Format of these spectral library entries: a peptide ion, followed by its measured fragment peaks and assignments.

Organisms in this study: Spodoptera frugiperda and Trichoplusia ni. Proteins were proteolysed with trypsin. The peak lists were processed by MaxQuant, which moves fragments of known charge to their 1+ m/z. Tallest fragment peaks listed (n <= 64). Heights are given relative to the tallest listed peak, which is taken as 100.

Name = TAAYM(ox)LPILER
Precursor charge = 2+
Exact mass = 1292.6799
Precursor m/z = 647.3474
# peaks
| 120.081 | 3 |
| 136.076 | 14 | [imm Y]
| 145.097 | 20 | [a2]
| 157.134 | 1 |
| 173.092 | 29 | [b2]
| 173.128 | 1 |
| 175.119 | 13 | [y1]
| 176.107 | 2 |
| 178.208 | 2 |
| 199.108 | 3 |
| 207.113 | 7 | [AY-CO internal]
| 221.128 | 1 |
| 226.119 | 3 | [b3-H2O]
| 230.082 | 3 |
| 233.132 | 5 | [M(ox)L-CO internal]
| 235.108 | 5 | [AY internal]
| 244.129 | 23 | [b3]
| 249.160 | 4 |
| 261.126 | 2 | [M(ox)L internal]
| 277.154 | 6 |
| 304.163 | 4 | [y2]
| 311.106 | 8 | [YM(ox) internal]
| 359.239 | 1 |
| 379.197 | 3 | [a4]
| 382.143 | 8 | [AYM(ox) internal]
| 407.193 | 3 | [b4]
| 412.257 | 1 |
| 417.248 | 3 | [y3]
| 424.190 | 2 | [YM(ox)L internal]
| 453.181 | 1 | [AAYM(ox) internal]
| 476.216 | 2 |
| 525.786 | 3 | [y8++]
| 526.297 | 3 |
| 529.307 | 4 |
| 530.332 | 3 | [y4]
| 536.219 | 4 | [b5-H2O]
| 547.251 | 1 |
| 554.225 | 3 | [b5]
| 572.347 | 1 |
| 603.318 | 1 | [b6-CH4SO]
| 610.361 | 2 | [y5-NH3]
| 615.346 | 3 | [prec-CH4SO++]
| 615.854 | 4 |
| 627.383 | 100 | [y5]
| 643.390 | 2 |
| 718.347 | 2 |
| 740.468 | 57 | [y6]
| 757.433 | 2 |
| 789.377 | 4 |
| 790.378 | 5 |
| 796.479 | 2 |
| 823.500 | 26 | [y7-CH4SO]
| 886.476 | 5 |
| 887.503 | 43 | [y7]
| 902.457 | 1 |
| 903.461 | 7 |
| 945.516 | 1 |
| 969.519 | 3 |
| 986.571 | 23 | [y8-CH4SO]
| 1016.543 | 5 |
| 1033.522 | 2 |
| 1050.569 | 24 | [y8]
| 1057.606 | 19 | [y9-CH4SO]
| 1121.598 | 23 | [y9]
Match probability: 99%

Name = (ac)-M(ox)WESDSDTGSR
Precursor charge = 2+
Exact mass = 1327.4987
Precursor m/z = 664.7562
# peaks
| 127.418 | 13 |
| 136.076 | 15 |
| 156.954 | 14 |
| 159.092 | 29 | [imm W]
| 161.856 | 15 |
| 178.210 | 38 |
| 182.251 | 16 |
| 188.601 | 20 |
| 190.054 | 25 | [b1]
| 194.470 | 22 |
| 203.217 | 17 |
| 244.583 | 18 |
| 351.953 | 18 |
| 420.224 | 26 | [y4]
| 535.246 | 22 | [y5]
| 813.363 | 20 |
| 824.341 | 89 | [y8]
| 953.381 | 100 | [y9]
| 1139.436 | 49 |
Match probability: 99%

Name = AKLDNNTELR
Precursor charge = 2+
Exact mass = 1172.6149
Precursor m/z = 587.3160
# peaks
| 129.103 | 46 |
| 155.118 | 1 |
| 175.119 | 5 | [y1]
| 178.236 | 2 |
| 183.114 | 2 | [b2-NH3]
| 200.140 | 16 | [b2]
| 201.123 | 1 |
| 270.180 | 6 |
| 288.204 | 10 | [y2]
| 295.214 | 3 | [b3-H2O]
| 301.131 | 3 |
| 313.224 | 5 | [b3]
| 344.148 | 1 |
| 354.699 | 1 |
| 428.250 | 2 | [b4]
| 462.744 | 1 |
| 472.279 | 3 |
| 506.267 | 1 |
| 518.293 | 2 | [y4]
| 543.287 | 3 | [y9-NH3++]
| 557.273 | 1 |
| 570.322 | 1 |
| 578.313 | 1 | [prec-H2O++]
| 632.338 | 6 | [y5]
| 698.630 | 1 |
| 728.341 | 1 |
| 746.380 | 25 | [y6]
| 787.415 | 3 |
| 788.433 | 2 |
| 789.414 | 1 |
| 803.433 | 4 |
| 844.381 | 2 | [y7-NH3]
| 861.405 | 51 | [y7]
| 874.479 | 8 |
| 947.429 | 1 |
| 956.482 | 2 | [y8-H2O]
| 957.470 | 4 | [y8-NH3]
| 974.490 | 100 | [y8]
| 1102.589 | 22 | [y9]
| 1156.599 | 5 |
| 1173.624 | 51 | [prec]
| 1228.559 | 11 |
Match probability: 99%